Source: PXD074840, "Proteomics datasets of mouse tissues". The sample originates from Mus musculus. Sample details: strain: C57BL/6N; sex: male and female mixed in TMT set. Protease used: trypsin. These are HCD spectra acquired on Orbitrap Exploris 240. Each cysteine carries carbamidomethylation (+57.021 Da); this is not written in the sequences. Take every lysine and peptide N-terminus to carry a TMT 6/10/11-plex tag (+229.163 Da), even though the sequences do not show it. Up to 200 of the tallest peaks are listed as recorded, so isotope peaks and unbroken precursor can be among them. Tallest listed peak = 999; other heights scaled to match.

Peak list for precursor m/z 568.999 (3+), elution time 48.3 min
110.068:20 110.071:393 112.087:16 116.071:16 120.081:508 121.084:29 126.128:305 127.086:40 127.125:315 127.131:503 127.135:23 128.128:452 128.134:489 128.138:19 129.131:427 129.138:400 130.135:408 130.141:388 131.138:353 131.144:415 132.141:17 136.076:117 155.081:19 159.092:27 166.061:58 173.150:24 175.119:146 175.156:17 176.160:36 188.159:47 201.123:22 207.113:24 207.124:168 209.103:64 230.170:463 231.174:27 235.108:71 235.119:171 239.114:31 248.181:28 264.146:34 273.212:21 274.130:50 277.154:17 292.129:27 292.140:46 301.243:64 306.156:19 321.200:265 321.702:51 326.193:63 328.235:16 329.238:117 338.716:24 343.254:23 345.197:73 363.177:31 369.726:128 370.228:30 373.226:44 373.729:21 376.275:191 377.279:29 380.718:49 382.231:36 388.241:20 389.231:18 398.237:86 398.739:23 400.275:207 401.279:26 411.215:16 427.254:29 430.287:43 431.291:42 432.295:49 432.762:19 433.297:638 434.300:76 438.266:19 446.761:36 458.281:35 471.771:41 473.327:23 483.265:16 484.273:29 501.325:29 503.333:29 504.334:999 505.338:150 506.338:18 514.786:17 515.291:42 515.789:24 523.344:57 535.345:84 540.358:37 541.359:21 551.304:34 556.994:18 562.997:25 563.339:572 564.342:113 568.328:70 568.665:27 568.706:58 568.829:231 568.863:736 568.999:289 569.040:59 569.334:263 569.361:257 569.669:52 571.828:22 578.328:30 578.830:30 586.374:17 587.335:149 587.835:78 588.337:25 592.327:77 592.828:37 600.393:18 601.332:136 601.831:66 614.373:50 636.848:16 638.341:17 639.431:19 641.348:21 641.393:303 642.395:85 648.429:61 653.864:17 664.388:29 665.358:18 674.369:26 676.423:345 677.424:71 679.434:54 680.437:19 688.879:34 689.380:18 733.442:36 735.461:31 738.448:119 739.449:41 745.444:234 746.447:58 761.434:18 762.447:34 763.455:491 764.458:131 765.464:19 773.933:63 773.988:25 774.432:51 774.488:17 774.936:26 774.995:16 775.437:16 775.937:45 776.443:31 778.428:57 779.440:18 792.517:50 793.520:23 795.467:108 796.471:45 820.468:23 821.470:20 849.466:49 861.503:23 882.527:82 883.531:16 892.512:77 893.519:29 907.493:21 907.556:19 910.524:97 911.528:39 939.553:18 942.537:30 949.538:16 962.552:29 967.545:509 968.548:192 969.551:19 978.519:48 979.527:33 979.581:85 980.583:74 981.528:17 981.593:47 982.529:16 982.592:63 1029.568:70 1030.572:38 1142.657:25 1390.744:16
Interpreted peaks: 376.275 [y1 +K]; 433.297 [y2 +G]; 504.334 [y3 +A]; 641.393 [y4 +H]; 321.200 [y4(2+)]; 738.448 [y5 +P]; 369.726 [y5(2+)]; 795.467 [y6 +G]; 398.237 [y6(2+)]; 942.537 [y7 +F]; 471.771 [y7(2+)]; 1029.568 [y8 +S]; 515.291 [y8(2+)]; 1142.657 [y9 +I]; 571.828 [y9(2+)]; 688.879 [y11(2+) +AY]; 329.238 [b1 +V]; 400.275 [b2 +A]; 563.339 [b3 +Y]; 676.423 [b4 +I]; 763.455 [b5 +S]; 910.524 [b6 +F]; 967.545 [b7 +G]; 601.332 [b9(2+) +PH]; 636.848 [b10(2+) +A]; 665.358 [b11(2+) +G]; 745.444 [b5-18]; 892.512 [b6-18]; 949.538 [b7-18]; 592.327 [b9-18(2+)]; 301.243 [a1]; 535.345 [a3]; 648.429 [a4]; 735.461 [a5]; 882.527 [a6]; 939.553 [a7]; 562.997 [precursor-18(3+)]; 568.999 [precursor(3+)]; 127.086 [int GP-28]; 155.081 [int GP]; 201.123 [int IS]; 207.113 [int AY-28]; 207.124 [int PH-28]; 209.103 [int HA]; 235.108 [int AY]; 235.119 [int PH]; 277.154 [int YI]; 292.129 [int SFG]; 292.140 [int GPH]; 306.156 [int PHA]; 363.177 [int GPHA]; 110.071 [H immonium]; 120.081 [F immonium]; 136.076 [Y immonium]; 230.170 [whole tag]; 126.128 [reporter ion]; 127.125 [reporter ion]; 127.131 [reporter ion]; 127.135 [reporter ion]; 128.128 [reporter ion]; 128.134 [reporter ion]; 128.138 [reporter ion]; 129.131 [reporter ion]; 129.138 [reporter ion]; 130.135 [reporter ion]; 130.141 [reporter ion]; 131.138 [reporter ion]; 131.144 [reporter ion]; 121.084 [F immonium isotope]; 132.141 [reporter ion isotope]; 231.174 [whole tag isotope]; 321.702 [y4(2+) isotope]; 370.228 [y5(2+) isotope]; 377.279 [y1 isotope]; 398.739 [y6(2+) isotope]; 401.279 [b2 isotope]; 434.300 [y2 isotope]; 505.338 [y3 isotope]; 506.338 [y3 2nd isotope]; 515.789 [y8(2+) isotope]; 564.342 [b3 isotope]; 569.334 [precursor(3+) isotope]; 569.669 [precursor(3+) 2nd isotope]; 592.828 [b9-18(2+) isotope]; 601.831 [b9(2+) isotope]; 642.395 [y4 isotope]; 677.424 [b4 isotope]; 689.380 [y11(2+) isotope]; 739.449 [y5 isotope]; 746.447 [b5-18 isotope]; 764.458 [b5 isotope]; 765.464 [b5 2nd isotope]; 796.471 [y6 isotope]; 883.531 [a6 isotope]; 893.519 [b6-18 isotope]; 911.528 [b6 isotope]; 968.548 [b7 isotope]; 969.551 [b7 2nd isotope]; 1030.572 [y8 isotope]
Matches: {"VAYISFGPHAGK": "99%"}
Modified residues: only the fixed ones
Explained intensity: 76%
Backbone bonds with an ion: 11 of 11
Residues whose order the peaks leave open: none